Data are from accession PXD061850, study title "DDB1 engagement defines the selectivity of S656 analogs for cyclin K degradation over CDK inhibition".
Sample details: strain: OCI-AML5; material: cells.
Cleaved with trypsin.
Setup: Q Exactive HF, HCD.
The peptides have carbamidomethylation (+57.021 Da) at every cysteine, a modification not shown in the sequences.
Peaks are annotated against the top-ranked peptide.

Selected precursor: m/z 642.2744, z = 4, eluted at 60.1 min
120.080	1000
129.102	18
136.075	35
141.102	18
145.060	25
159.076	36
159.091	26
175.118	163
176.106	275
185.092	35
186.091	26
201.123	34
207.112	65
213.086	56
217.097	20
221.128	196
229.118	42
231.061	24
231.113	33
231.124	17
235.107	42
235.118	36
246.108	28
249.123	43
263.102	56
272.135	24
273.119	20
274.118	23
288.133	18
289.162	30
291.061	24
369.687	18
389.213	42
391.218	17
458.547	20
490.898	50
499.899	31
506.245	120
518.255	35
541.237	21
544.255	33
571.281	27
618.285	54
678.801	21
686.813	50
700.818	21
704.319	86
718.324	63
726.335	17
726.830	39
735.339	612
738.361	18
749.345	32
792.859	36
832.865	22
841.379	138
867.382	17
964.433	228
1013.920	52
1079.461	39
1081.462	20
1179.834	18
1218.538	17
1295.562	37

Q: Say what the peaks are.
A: 120.080 imm(F) | 136.075 imm(Y) | 145.060 internal GS | 159.076 internal TG | 175.118 y1 | 185.092 internal DP-CO | 201.123 internal EV-CO | 207.112 internal SF-CO | 213.086 internal DP | 217.097 internal SF-H2O | 221.128 a2 | 229.118 internal EV | 231.061 internal DD | 231.113 b2-H2O | 235.107 internal SF | 235.118 internal PH | 246.108 internal TGS | 249.123 b2 | 263.102 internal FD | 272.135 y2-H2O | 273.119 y2-NH3 | 288.133 b3-H2O | 389.213 y3 | 391.218 internal PHR | 506.245 internal DPHR | 518.255 y4 | 618.285 y10++ | 686.813 y11++ | 704.319 y6 | 718.324 internal PDPHRD | 726.335 y12-H2O++ | 726.830 y12-NH3++ | 735.339 y12++ | 792.859 y13++ | 832.865 y14-NH3++ | 841.379 y14++ | 867.382 y7 | 964.433 y8 | 1013.920 y17++ | 1079.461 y9 | 1218.538 y10-NH3

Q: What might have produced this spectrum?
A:
1. FTGSFDDDPDPHRDPYGEEVDR - 99%

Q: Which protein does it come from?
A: Protein transport protein Sec16A (SEC16A, O15027), residues 1324 to 1345.

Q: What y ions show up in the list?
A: y1, y3, y4, y6, y7, y8, y9, y10, y11, y12, y13, y14 and y17.

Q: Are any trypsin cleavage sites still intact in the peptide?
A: 1; cleavage was missed after R13.